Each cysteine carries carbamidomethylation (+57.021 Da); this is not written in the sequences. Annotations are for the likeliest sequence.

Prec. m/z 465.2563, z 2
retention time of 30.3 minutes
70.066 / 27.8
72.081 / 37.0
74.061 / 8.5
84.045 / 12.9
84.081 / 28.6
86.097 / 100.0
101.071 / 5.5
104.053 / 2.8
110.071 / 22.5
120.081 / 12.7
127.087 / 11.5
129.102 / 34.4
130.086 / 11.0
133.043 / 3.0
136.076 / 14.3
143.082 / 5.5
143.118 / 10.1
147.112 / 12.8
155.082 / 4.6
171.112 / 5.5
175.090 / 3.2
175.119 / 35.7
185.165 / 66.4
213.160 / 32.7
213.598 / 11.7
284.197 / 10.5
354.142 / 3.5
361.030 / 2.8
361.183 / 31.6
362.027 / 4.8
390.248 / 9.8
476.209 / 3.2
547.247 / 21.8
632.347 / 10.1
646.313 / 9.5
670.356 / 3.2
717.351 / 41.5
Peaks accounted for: y1 +R (175.119) | y3 +GE (361.183) | y4 +D (476.209) | y5 +A (547.247) | y6 +V (646.313) | y7 +A (717.351) | b2 +LV (213.160) | b3 +A (284.197) | a2 (185.165) | internal VA-CO (143.118) | internal VA (171.112) | imm V (72.081) | imm E-H2O (84.045) | imm L/I (86.097)
Interpretation: LVAVADGER
Match probability: 99%
PTMs: none
Cleavages seen: 6 of 8
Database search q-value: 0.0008
Protein's organism: Dreissena polymorpha
Order not fixed by the main ion series: L1-V2, G7-E8

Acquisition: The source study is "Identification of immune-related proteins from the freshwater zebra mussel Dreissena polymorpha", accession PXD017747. Sample species: Dreissena polymorpha. Hemolymph centrifuged into hemocytes (Tri-reagent extraction) and plasma (acetone precipitation); short SDS-PAGE migration, single band, trypsin digestion; nanoLC C18 90 min gradient, Q Exactive HF data-dependent Top20, spectral counting. Digest: trypsin. The experiment used Q Exactive HF as its mass spectrometer.